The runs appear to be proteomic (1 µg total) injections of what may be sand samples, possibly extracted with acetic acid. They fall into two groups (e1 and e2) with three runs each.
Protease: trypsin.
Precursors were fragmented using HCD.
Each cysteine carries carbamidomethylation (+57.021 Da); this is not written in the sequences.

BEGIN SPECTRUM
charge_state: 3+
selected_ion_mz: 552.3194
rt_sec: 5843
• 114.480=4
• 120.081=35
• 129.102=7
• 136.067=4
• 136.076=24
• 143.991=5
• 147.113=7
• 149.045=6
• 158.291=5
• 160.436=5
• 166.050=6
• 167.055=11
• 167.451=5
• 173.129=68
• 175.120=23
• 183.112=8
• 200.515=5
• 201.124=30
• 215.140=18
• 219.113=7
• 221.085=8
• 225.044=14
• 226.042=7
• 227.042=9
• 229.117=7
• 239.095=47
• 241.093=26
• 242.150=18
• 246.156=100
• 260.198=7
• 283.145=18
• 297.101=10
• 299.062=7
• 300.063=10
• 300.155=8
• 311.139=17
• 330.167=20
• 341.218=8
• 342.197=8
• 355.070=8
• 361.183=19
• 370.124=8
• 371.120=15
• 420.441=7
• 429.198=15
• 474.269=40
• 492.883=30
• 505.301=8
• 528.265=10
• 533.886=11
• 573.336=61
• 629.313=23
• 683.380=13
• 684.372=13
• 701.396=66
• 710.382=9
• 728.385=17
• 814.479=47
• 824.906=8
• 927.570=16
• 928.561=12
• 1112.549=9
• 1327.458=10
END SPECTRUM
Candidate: TVEIADVIIQVLDAR, near certain, 99%
Modifications: none; Elemental formula: C73H127N19O24; Precursor error: +3.8 ppm; Cleavages seen: 11 of 14; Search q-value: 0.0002; Order not shown by the fragments: T1-V2, I4-D6
Interpreted peaks: [(173.129, "a2"), (175.120, "y1"), (183.112, "b2-H2O"), (201.124, "b2"), (229.117, "internal VE"), (242.150, "internal IQ"), (246.156, "y2"), (300.155, "internal IAD"), (330.167, "b3"), (341.218, "internal IQV"), (342.197, "y6-H2O 2+"), (361.183, "y3"), (429.198, "internal EIAD"), (474.269, "y4"), (573.336, "y5"), (629.313, "b6"), (683.380, "y6-H2O"), (684.372, "y6-NH3"), (701.396, "y6"), (728.385, "b7"), (814.479, "y7"), (927.570, "y8")]